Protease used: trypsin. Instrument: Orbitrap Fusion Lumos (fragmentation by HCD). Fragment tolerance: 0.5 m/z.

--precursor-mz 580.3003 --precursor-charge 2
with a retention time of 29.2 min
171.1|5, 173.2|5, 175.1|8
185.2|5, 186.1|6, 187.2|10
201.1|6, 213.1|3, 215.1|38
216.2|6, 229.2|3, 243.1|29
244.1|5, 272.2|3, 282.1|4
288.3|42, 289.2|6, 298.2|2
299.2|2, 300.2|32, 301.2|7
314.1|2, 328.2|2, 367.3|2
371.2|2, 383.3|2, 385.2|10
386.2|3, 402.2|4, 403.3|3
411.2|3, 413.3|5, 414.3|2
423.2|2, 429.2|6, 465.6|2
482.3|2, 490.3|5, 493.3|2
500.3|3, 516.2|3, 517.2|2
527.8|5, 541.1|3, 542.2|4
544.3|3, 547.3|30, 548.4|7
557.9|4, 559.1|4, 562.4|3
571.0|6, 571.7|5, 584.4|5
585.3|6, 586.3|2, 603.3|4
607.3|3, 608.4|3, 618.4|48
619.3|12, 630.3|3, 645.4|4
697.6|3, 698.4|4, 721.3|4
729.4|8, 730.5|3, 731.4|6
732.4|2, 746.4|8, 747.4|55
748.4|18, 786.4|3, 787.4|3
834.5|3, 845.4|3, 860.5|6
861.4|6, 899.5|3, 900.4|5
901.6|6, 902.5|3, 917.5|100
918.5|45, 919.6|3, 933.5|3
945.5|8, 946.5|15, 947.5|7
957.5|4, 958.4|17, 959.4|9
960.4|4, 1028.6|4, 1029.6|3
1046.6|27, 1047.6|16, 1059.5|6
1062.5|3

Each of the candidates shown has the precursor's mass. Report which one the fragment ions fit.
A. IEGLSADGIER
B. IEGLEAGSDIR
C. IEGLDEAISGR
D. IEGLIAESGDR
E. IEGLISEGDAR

Answer: B
The counts of b and y ions that match are 10 for A, 14 for B, 9 for C, 9 for D and 9 for E.

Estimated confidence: firm
Fragment matches:
- y1, 175.1
- y2, 288.3
- y4, 490.3
- y5, 547.3
- y6, 618.4
- y7, 747.4
- y8, 860.5
- y9, 917.5
- y10, 1046.6
- b2, 243.1
- b3, 300.2
- b4, 413.3
- b5, 542.2
- y9-H2O, 899.5
- y9-NH3, 900.4
- y10-H2O, 1028.6
- b3-H2O, 282.1
- a2, 215.1
- a3, 272.2
- a4 or y3-H2O, 385.2
- y7-H2O or a8, 729.4
- y5 M+1, 548.4
- y6 M+1, 619.3
- y7 M+1, 748.4
- y9 M+1, 918.5
- y10 M+1, 1047.6